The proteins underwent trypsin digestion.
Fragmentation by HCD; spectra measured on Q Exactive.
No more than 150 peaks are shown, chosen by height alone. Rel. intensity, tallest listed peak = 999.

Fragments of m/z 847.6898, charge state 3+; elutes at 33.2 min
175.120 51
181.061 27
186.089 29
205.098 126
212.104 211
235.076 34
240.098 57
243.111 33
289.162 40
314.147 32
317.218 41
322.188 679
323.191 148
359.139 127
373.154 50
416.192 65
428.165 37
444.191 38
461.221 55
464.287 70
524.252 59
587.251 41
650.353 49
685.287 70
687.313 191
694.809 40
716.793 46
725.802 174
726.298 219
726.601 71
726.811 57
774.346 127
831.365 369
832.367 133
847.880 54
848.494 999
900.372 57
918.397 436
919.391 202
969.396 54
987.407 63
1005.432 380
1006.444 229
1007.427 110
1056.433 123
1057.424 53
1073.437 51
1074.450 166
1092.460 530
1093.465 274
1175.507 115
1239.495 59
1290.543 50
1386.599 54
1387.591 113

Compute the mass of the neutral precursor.
That works out to 2540.048 Da: (m/z − 1.00728) × 3.

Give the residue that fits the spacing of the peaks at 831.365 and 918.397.
The separation is 87.032, consistent with serine (S) at residue mass 87.032.

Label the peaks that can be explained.
322.188: y2; 1092.460: y10; 918.397: y8; 1005.432: y9; 831.365: y7; 1093.465: y10 isotope; 1006.444: y9 isotope; 726.298: y13²⁺ isotope; 212.104: PN internal; 687.313: y5; 725.802: y13²⁺; 1074.450: y10-H2O; 323.191: y2 isotope; 832.367: y7 isotope; 774.346: y6; 359.139: PNM[+15.9949] internal; 205.098: b2; 1175.507: y11-CH4SO; 416.192: y7²⁺; 987.407: b11-NH3; 524.252: y4; 1239.495: y11; 900.372: b10-NH3; 461.221: b5; 1386.599: y13-CH4SO; 175.120: y1; 1073.437: b12-H2O; 373.154: b4-NH3; 716.793: y13-H2O²⁺; 444.191: b5-NH3; 235.076: M[+15.9949]S internal; 243.111: GAN internal; 314.147: GANA internal; 186.089: AN internal

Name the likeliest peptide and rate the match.
1. FGANANGNGNSSPNM[+15.9949]SSSGSYSDFR (confidence 99%)

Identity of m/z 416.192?
Peak m/z 416.192 -> y7²⁺: the last 7 residues (GSYSDFR), charge 2+.